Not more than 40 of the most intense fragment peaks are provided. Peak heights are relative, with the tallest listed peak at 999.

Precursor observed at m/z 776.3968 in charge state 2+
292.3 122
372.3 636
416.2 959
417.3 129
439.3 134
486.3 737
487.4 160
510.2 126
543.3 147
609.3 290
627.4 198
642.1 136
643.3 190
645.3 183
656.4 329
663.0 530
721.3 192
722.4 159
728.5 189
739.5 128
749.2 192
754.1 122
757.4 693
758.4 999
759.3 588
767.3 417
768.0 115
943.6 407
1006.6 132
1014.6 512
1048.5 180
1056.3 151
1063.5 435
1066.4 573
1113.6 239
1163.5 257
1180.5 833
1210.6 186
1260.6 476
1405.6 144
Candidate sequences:
* YQFVASQELNPQK 99%
Formula: C70H106N18O22; Error: +4.0 ppm; Matched intensity: 48%; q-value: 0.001; Neutral mass: 1550.779 Da; Residues the ladder does not order: Y1-Q2, S6-Q7, E8-L9, P11-Q12
Annotation:
292.3 b2+
372.3 y3+
439.3 b3+
486.3 y4+
487.4 y4+ isotope
510.2 a4+
609.3 b5+
728.5 y6+
767.3 parent-H2O++
943.6 y8+
1014.6 y9+
1048.5 b9-H2O+
1066.4 b9+
1113.6 y10+
1163.5 b10-NH3+
1180.5 b10+
1260.6 y11+
1405.6 b12+

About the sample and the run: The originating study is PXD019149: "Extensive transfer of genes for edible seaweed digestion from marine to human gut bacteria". Sample origin: Bacteroides thetaiotaomicron. Sample details: strain: 3731. Proteolysis: trypsin. The instrument used was LTQ Orbitrap Classic. Expect fragment mass errors of up to 0.5 m/z.